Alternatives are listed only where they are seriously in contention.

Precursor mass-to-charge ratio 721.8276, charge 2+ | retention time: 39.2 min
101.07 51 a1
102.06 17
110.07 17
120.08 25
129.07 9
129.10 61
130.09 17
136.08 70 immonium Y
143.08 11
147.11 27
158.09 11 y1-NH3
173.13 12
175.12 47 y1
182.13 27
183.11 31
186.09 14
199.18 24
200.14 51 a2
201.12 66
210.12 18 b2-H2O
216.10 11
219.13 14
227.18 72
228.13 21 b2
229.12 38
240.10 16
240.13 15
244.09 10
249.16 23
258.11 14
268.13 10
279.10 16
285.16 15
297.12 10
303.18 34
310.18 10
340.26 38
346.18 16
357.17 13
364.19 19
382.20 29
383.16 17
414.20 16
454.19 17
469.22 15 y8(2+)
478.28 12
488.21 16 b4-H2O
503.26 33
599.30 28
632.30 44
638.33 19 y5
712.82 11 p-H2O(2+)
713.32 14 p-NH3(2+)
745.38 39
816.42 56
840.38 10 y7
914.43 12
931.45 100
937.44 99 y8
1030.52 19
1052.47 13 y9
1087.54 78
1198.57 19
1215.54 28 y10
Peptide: QVYDPSDNYVSR
Match confidence: secure, 99%
Modified residues: none
Formula: C62H91N17O23
Theoretical neutral mass: 1441.6474 Da
Precursor error: -4.7 ppm
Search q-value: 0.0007
Protein match: EG:100G10.6 protein (Lint-O, O76866)

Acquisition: The sample under study is from Drosophila melanogaster. Digestion enzyme: trypsin. The instrument was Q Exactive, and the fragmentation method was HCD.